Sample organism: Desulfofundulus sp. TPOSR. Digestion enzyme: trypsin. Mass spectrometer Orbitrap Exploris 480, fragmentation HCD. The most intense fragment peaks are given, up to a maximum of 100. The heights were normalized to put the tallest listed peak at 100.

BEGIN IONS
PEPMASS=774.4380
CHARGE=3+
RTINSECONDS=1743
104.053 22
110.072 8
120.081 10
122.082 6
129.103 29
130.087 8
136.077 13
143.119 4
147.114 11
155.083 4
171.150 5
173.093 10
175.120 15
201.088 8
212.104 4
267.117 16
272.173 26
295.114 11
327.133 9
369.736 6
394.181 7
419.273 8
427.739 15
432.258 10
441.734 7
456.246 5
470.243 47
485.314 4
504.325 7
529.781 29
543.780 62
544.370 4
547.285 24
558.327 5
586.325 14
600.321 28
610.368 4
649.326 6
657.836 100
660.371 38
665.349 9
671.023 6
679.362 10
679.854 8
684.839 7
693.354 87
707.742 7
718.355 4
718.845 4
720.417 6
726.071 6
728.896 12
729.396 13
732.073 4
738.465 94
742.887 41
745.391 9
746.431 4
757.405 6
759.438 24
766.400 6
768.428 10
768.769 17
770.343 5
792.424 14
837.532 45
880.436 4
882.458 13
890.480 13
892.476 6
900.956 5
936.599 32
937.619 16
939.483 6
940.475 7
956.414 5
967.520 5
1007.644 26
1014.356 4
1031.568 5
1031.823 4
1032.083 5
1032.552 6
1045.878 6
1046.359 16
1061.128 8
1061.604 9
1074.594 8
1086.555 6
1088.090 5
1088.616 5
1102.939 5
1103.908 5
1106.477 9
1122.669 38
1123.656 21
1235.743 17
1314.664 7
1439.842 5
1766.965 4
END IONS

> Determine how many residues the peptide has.
20 residues.

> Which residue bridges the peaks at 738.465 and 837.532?
The step is 99.067; valine (V) has residue mass 99.068 and matches it.

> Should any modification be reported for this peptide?
No, none.

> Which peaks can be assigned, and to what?
immonium H: 110.07
immonium F: 120.08
y1-18: 129.10
y1-17: 130.09
y1: 147.11
a2: 173.09
b2: 201.09
y6^2+: 369.74
y7^2+: 419.27
b7^2+: 441.73
b8^2+: 470.24
y4: 485.31
y9^2+: 504.33
b9^2+: 543.78
b10^2+: 600.32
b11-17^2+: 649.33
b11^2+: 657.84
b12-17^2+: 684.84
b12^2+: 693.35
y18^3+: 707.74
y13^2+: 720.42
y6: 738.47
b13^2+: 742.89
b6: 745.39
prec-18^3+: 768.43
prec-17^3+: 768.77
b14^2+: 792.42
y7: 837.53
b7: 882.46
y8: 936.60
b8: 939.48
b17^2+: 967.52
y9: 1007.64
b18^2+: 1031.57
b9: 1086.56
b19^2+: 1088.09
y10: 1122.67
y11: 1235.74
b11: 1314.66
y13: 1439.84

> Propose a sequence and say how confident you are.
AEFLRQHGFIDAVVPRPQLK (99%)